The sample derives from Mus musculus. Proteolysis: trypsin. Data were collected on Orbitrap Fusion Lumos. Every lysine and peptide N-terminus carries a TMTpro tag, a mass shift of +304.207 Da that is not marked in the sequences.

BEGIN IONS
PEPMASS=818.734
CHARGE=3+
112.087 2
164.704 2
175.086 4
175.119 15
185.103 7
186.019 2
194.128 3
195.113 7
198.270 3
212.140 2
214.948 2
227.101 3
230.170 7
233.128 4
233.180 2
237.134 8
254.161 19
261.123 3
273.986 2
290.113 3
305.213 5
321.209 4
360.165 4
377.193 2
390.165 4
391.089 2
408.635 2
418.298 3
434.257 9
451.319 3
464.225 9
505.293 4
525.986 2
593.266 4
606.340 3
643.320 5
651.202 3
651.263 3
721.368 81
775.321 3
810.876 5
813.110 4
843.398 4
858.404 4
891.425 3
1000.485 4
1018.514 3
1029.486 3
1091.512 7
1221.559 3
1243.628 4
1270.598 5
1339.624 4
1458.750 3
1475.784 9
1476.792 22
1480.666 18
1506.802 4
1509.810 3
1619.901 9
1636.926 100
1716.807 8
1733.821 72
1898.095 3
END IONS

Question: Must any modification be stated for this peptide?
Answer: Yes; oxidation on W17.

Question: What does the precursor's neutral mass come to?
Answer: It is 2453.180 Da, since (m/z − 1.00728) × 3 gives that value.

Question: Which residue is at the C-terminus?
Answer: The residue is arginine (R).

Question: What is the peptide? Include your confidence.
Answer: EATDPRPYEAENAIESW[+15.9949]R, 90%

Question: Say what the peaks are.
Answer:
* 175.119 = y1
* 377.193 = y2
* 464.225 = y3
* 593.266 = y4
* 891.425 = y7
* 1091.512 = y9
* 1480.666 = y12
* 1733.821 = y14
* 434.257 = b1
* 505.293 = b2
* 606.340 = b3
* 721.368 = b4
* 360.165 = y2-NH3
* 1716.807 = y14-NH3
* 858.404 = y14-H2O++
* 233.128 = int PY-CO
* 254.161 = int PR
* 261.123 = int PY
* 290.113 = int SW[+15.9949]
* 390.165 = int PYE
* 643.320 = int PRPYE
* 112.087 = Imm-R-NH3
* 305.213 = whole tag

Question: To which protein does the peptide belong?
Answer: F-actin-capping protein subunit alpha-2 (Capza2, P47754), residues 104 to 121.